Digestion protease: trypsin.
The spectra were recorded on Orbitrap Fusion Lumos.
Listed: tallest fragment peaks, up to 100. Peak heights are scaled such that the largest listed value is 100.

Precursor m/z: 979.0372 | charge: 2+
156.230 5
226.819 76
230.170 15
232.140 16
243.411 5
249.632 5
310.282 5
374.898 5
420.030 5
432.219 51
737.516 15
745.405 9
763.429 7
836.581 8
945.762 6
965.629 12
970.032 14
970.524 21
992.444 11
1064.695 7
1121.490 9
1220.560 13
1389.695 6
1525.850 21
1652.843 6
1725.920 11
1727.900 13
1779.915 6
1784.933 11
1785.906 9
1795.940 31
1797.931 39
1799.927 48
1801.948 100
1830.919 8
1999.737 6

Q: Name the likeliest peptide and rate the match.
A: [TMTpro]-K[TMTpro]VEVMNTDAEGR
Confidence: secure, 99%

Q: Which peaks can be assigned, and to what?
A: 232.140 = y(2), 432.219 = y(4), 992.444 = y(9), 1121.490 = y(10), 1220.560 = y(11), 737.516 = b(1), 836.581 = b(2), 965.629 = b(3), 1064.695 = b(4), 1525.850 = b(8), 763.429 = b(8)^2, 1725.920 = b(10), 970.032 = precursor-H2O^2, 970.524 = precursor-NH3^2

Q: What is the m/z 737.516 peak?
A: m/z 737.516 is assigned as b(1), that is, the first residue (K), charge 1+.

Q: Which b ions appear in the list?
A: b1, b2, b3, b4, b8 and b10.

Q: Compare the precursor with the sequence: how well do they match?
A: theoretical_mz=979.0371; error=+0.1 ppm.